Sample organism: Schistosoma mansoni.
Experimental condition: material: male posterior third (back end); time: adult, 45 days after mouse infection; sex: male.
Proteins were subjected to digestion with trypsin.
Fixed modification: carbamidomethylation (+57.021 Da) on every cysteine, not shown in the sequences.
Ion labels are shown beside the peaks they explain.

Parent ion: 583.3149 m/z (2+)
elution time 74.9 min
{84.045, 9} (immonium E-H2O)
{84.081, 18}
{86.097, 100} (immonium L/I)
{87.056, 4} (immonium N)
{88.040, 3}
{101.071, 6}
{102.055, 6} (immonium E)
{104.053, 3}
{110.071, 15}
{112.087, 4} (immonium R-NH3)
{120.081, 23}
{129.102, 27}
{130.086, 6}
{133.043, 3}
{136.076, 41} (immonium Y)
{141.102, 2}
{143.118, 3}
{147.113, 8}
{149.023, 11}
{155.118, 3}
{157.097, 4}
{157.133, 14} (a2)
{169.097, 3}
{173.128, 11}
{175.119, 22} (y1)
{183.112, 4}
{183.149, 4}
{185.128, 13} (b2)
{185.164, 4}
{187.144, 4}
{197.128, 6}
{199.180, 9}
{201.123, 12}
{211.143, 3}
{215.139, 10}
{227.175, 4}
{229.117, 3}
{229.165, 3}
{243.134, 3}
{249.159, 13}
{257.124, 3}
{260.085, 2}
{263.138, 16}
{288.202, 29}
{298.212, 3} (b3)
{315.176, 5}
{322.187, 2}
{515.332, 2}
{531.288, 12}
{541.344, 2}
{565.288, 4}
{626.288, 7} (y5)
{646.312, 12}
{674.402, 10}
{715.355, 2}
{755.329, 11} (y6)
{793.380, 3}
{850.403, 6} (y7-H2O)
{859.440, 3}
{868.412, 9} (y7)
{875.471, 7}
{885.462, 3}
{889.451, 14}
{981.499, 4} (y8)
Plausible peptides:
1. ALLLEYNSSR (prob. 99%)
Mods: none; Molecular formula: C51H84N14O17; Matched intensity: 41%; Backbone bonds with an ion: 5 of 9; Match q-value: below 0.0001; Residues whose order the peaks leave open: A1-L2, Y6-S9